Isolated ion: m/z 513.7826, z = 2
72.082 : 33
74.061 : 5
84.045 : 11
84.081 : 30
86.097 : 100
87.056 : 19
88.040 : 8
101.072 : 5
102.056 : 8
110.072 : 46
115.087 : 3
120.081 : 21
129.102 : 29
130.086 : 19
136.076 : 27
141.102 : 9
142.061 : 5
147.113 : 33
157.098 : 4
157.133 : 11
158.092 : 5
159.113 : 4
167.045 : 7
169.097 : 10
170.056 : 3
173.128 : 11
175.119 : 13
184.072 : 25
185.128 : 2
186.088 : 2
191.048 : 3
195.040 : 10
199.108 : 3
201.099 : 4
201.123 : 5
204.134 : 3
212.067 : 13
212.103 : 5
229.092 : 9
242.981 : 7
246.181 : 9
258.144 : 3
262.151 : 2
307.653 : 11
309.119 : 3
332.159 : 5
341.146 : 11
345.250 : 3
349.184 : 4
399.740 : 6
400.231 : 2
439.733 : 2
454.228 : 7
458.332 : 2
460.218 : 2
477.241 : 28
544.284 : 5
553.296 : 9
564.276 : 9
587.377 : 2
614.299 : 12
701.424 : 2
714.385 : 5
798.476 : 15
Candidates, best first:
  NNPNELVVK	0.99
Calculated mass: 1025.5506 Da
Intensity explained: 52%
Backbone bonds with an ion: 7 of 8
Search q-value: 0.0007
From protein: Aldehyde oxidase GLOX (LOC100784385, I1JT53)
Neutral mass: 1025.551 Da
What each peak is:
- 147.113: y1
- 246.181: y2
- 345.250: y3
- 458.332: y4
- 587.377: y5
- 701.424: y6
- 798.476: y7
- 399.740: y7^2+
- 229.092: b2
- 129.102: y1-H2O
- 130.086: y1-NH3
- 212.067: b2-NH3
- 309.119: b3-NH3
- 87.056: a1
- 201.099: a2
- 341.146: internal-PNE
- 454.228: internal-PNEL
- 553.296: internal-PNELV
- 72.082: V immonium
- 84.045: E-H2O immonium
- 84.081: K-NH3 immonium
- 86.097: L/I immonium
- 102.056: E immonium

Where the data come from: Sample origin: Glycine max. Sample details: material: leaf; setting: growth chamber, vermiculite; time: 28 days after planting. Digestion of the proteins employed trypsin. Instrument of acquisition: Q Exactive HF.